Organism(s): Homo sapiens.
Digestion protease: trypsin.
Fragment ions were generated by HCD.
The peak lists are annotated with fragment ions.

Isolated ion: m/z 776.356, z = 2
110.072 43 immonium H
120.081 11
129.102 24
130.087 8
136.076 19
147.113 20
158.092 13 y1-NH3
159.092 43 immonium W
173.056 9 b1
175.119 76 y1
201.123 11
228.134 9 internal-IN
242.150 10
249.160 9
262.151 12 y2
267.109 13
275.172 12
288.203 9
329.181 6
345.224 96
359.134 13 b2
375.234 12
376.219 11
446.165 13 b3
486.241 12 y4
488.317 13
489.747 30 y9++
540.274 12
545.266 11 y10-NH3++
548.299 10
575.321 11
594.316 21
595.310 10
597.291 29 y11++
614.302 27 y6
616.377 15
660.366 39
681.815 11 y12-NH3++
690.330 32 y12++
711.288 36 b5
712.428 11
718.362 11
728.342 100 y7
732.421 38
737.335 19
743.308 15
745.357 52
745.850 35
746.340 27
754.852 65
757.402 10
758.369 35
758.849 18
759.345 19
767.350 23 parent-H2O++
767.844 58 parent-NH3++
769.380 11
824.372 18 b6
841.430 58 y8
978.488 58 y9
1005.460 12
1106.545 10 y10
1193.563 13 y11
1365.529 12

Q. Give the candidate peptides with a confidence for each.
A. (+43.01)-EWSQHINGASHSR
Conf.: firm, 99%
Could also be: none found

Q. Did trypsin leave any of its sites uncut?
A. None were missed.

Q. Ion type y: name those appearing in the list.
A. y1, y2, y4, y6, y7, y8, y9, y10, y11 and y12.

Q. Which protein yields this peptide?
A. Matrin-3 (MATR3, P43243), residues 305 to 317.

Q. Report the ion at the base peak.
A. m/z 728.342 is assigned as y7, that is, the last 7 residues (NGASHSR), charge 1+.